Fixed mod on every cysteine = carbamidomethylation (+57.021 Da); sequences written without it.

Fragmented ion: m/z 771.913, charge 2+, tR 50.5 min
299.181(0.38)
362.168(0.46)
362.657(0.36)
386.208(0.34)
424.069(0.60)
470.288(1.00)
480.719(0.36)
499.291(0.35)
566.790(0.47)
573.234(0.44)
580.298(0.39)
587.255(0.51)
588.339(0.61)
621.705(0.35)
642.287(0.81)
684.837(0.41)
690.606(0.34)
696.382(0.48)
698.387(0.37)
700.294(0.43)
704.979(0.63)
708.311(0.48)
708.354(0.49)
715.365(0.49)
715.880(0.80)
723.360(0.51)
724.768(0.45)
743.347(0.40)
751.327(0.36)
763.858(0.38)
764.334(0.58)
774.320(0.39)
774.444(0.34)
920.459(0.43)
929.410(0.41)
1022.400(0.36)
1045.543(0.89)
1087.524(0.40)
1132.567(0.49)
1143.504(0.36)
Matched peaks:
588.339,y(6)
1045.543,y(10)
1132.567,y(11)
566.790,y(11)(2+)
715.365,y(14)(2+)
696.382,b(7)
499.291,y(5)-H2O
698.387,y(7)-H2O
Peptide: LPSLSPTMQAGTIAR, likely, 75%
Precursor neutral mass: 1541.811 Da

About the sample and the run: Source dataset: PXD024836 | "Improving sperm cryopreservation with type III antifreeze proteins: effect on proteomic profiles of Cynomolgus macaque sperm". Sample conditions: organism: Macaca fascicularis; material: sperm. Cleavage enzyme: trypsin. MS instrument: timsTOF Pro.